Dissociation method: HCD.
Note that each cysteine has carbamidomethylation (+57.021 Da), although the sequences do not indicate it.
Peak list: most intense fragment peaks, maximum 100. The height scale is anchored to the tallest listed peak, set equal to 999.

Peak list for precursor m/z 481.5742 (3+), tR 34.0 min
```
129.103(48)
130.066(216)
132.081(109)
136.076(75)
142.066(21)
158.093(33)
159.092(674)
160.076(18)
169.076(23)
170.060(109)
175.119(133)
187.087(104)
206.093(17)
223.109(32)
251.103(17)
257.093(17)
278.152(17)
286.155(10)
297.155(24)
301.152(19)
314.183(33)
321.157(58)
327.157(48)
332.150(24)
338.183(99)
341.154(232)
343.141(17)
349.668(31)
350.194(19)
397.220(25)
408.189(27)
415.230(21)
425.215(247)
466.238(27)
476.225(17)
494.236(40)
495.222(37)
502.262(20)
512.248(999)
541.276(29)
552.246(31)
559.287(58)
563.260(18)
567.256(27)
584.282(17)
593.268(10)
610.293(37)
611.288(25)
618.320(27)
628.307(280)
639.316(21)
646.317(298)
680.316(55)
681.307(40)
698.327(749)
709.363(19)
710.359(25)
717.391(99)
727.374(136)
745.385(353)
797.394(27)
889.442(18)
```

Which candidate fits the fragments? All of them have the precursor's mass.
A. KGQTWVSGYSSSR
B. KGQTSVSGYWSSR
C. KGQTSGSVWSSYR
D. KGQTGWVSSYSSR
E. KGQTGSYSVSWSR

C, KGQTSGSVWSSYR. b and y ions matched in the spectrum: 3 for A, 7 for B, 14 for C, 5 for D and 4 for E.

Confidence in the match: confident
Labelled peaks:
136.076: imm. Y
158.093: y1-NH3+
159.092: imm. W
175.119: y1+
223.109: internal-SY-CO
251.103: internal-SY
286.155: internal-VW
297.155: b3-NH3+
314.183: b3+
321.157: y2-NH3+
338.183: y2+
341.154: y5-NH3++
349.668: y5++
397.220: b4-H2O+
408.189: y3-NH3+
415.230: b4+
425.215: y3+
466.238: b9++
494.236: y4-H2O+
495.222: y4-NH3+
502.262: b5+
512.248: y4+
541.276: b6-H2O+
559.287: b6+
618.320: a7+
628.307: b7-H2O+
646.317: b7+
680.316: y5-H2O+
681.307: y5-NH3+
698.327: y5+
717.391: a8+
727.374: b8-H2O+
745.385: b8+
797.394: y6+